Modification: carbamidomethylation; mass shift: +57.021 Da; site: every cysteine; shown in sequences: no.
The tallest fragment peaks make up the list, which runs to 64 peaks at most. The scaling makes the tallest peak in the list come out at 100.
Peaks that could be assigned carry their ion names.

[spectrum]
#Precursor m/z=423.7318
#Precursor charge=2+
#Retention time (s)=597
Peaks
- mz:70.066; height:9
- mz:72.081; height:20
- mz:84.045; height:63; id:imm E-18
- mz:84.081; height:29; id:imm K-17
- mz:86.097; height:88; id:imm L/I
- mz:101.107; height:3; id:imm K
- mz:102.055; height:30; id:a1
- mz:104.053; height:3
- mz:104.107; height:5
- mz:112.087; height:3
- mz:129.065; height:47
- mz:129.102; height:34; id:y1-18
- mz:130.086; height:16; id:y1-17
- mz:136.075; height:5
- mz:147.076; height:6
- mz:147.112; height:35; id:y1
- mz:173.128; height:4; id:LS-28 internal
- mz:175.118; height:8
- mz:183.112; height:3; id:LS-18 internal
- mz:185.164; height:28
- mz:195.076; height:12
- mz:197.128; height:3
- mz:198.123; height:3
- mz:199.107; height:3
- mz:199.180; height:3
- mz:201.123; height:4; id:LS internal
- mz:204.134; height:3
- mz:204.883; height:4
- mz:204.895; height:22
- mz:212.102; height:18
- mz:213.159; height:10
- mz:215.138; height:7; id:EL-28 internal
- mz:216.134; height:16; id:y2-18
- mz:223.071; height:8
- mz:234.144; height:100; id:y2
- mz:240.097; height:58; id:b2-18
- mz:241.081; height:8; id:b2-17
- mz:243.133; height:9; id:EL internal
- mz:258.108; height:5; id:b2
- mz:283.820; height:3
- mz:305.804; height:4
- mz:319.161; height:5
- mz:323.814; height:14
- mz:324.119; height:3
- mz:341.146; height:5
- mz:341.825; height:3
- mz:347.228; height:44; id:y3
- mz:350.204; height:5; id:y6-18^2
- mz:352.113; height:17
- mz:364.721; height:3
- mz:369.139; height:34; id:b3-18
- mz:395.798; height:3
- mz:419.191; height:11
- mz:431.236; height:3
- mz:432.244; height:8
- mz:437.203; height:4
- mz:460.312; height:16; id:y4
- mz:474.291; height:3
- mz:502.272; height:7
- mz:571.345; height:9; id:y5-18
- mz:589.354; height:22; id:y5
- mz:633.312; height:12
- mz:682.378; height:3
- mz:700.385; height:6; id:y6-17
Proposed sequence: EQELLSK, firm
Calculated mass: 845.4494 Da
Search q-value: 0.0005
Protein match: Titin (Ttn, A2ASS6)
Protein positions: 4038-4044
Observed mass: 845.449 Da
Order not fixed by the main ion series: E1-Q2

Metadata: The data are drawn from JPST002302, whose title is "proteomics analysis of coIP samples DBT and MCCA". Organism: Mus musculus. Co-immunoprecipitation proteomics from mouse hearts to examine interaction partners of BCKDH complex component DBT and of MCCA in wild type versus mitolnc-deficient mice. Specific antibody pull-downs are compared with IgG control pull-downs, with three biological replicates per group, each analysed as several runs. Sample details: treatment: anti-MCCA antibody pull-down. Digestion of the proteins employed trypsin. The instrument in this experiment was Q Exactive; ions were fragmented by HCD.